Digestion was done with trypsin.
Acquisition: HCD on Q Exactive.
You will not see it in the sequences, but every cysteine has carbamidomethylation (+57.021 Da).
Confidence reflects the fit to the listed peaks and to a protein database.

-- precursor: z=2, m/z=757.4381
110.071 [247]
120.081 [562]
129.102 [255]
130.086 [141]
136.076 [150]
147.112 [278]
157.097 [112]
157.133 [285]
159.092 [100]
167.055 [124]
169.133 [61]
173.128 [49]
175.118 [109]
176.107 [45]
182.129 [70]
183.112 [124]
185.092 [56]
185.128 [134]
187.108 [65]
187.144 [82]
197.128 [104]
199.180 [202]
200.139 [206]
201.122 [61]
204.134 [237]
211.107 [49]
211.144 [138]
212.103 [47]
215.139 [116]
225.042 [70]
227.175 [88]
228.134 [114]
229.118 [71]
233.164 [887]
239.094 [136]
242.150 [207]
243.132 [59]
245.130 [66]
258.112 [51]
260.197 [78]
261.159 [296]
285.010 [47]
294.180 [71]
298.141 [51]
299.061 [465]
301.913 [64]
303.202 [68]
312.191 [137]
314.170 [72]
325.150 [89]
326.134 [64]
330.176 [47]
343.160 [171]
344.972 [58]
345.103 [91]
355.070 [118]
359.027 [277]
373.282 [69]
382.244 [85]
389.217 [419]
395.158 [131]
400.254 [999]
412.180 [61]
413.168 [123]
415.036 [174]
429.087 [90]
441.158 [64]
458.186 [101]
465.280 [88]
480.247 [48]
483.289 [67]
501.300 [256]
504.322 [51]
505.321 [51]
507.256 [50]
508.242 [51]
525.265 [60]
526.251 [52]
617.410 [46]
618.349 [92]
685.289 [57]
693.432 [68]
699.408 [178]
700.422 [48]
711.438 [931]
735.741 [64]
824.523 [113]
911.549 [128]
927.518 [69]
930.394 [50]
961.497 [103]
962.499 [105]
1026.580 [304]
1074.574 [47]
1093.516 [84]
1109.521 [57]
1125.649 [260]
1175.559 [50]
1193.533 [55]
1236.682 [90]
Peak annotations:
147.112,y1+
204.134,y2+
303.202,y3+
400.254,y4+
501.300,y5+
711.438,y7+
824.523,y8+
911.549,y9+
1026.580,y10+
1125.649,y11+
261.159,b2+
389.217,b3+
129.102,y1-H2O+
130.086,y1-NH3+
187.108,y2-NH3+
382.244,y4-H2O+
483.289,y5-H2O+
693.432,y7-H2O+
1236.682,y12-NH3+
618.349,y12-H2O++
233.164,a2+
157.097,internal VG
169.133,internal PV-CO
173.128,internal SL-CO
183.112,internal SL-H2O
187.144,internal LT-CO
197.128,internal PV
200.139,internal QV-CO
201.122,internal SL
211.144,internal LP
215.139,internal LT
228.134,internal QV
242.150,internal IQ
294.180,internal PLT-H2O
312.191,internal PLT
343.160,internal QVD
120.081,immonium F
Possible sequences:
- FIQVDSLPLTPVGK - 0.99
Mods: none | Elemental formula: C71H116N16O20 | Calculated monoisotopic mass: 1512.8552 Da | Share of listed intensity explained: 58% | Measured neutral mass: 1512.862 Da | Residues the ladder does not order: F1-I2, P8-L9